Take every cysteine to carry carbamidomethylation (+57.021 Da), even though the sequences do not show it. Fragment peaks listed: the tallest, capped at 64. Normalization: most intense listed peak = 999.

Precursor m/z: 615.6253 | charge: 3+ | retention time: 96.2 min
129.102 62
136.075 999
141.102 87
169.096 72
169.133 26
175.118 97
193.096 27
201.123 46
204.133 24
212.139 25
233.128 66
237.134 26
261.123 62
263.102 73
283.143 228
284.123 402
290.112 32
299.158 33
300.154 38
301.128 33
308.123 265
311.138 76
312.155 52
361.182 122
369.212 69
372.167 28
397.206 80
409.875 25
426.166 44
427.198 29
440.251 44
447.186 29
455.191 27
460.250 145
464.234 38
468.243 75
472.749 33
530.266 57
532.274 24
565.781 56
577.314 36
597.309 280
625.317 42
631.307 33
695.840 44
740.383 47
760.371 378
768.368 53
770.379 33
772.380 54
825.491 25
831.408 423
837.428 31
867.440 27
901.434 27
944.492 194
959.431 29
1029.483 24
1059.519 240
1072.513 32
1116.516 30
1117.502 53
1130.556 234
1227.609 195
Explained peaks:
| m/z | ion |
|---|---|
| 136.075 | imm(Y) |
| 831.408 | y7 |
| 284.123 | int. PAD |
| 760.371 | y6 |
| 597.309 | y5 |
| 308.123 | b3 |
| 1059.519 | y9 |
| 1130.556 | y10 |
| 283.143 | int. YF-CO |
| 1227.609 | y11 |
| 944.492 | y8 |
| 460.250 | y4 |
| 361.182 | y3 |
| 175.118 | y1 |
| 141.102 | int. PA-CO |
| 397.206 | int. PADL |
| 311.138 | int. YF |
| 468.243 | int. PADLA |
| 169.096 | int. PA |
| 233.128 | int. YP-CO |
| 261.123 | int. YP |
| 530.266 | y9++ |
| 565.781 | y10++ |
| 695.840 | y12++ |
| 464.234 | y8-NH3++ |
| 300.154 | int. ADL |
| 299.158 | y5++ |
| 472.749 | y8++ |
| 631.307 | int. PADLAY |
| 301.128 | int. YH |
| 290.112 | b3-H2O |
| 427.198 | a4 |
| 447.186 | int. YPAD |
| 372.167 | int. AYH |
| 455.191 | b4 |
| 237.134 | int. HV |
Possible peptides:
#1 SGYFYPADLAYHVGER (near certain)
Calculated mass: 1843.8529 Da
Precursor mass error: +0.6 ppm
Matched intensity: 83%
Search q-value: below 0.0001
Organism: Mytilus edulis
Measured neutral mass: 1843.854 Da

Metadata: Organism: Mytilus edulis. Recorded for this sample: material: digestive gland mitochondria; extract: phosphoprotein enrichment; treatment: hypoxia-reoxygenation (10 min anoxia, 15 min reoxygenation). Digestion: trypsin. Instrument = Q Exactive.